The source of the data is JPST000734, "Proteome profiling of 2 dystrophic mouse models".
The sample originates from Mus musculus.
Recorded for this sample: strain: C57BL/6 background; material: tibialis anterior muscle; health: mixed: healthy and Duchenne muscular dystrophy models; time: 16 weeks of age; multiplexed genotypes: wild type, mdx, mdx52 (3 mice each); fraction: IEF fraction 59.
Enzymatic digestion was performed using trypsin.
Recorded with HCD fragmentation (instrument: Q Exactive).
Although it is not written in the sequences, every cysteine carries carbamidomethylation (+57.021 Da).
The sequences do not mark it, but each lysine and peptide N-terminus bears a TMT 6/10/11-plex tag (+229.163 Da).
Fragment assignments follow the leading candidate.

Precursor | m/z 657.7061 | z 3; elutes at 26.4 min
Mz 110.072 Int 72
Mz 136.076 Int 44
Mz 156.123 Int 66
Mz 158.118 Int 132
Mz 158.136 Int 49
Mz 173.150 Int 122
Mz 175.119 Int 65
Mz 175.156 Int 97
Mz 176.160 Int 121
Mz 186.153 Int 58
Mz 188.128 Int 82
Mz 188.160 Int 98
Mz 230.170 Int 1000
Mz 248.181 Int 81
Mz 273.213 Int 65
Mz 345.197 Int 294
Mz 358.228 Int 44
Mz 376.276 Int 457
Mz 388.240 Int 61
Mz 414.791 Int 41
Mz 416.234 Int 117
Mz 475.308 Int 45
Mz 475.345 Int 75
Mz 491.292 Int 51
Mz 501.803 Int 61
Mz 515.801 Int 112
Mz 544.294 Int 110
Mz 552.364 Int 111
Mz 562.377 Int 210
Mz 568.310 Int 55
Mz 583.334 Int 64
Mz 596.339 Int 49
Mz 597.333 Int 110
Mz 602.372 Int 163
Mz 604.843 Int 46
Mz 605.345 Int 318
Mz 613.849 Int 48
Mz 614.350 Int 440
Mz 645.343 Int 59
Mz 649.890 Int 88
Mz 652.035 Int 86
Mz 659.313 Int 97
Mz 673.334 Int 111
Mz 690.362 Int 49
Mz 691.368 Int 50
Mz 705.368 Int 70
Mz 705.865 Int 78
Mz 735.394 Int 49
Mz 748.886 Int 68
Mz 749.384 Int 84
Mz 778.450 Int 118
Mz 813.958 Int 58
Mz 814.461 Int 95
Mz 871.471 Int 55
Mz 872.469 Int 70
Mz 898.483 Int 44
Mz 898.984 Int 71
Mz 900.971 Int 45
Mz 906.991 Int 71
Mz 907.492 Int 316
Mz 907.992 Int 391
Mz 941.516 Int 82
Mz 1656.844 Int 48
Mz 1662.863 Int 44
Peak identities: no ion series assigned
Candidate: no confident match
Measured neutral mass: 1970.096 Da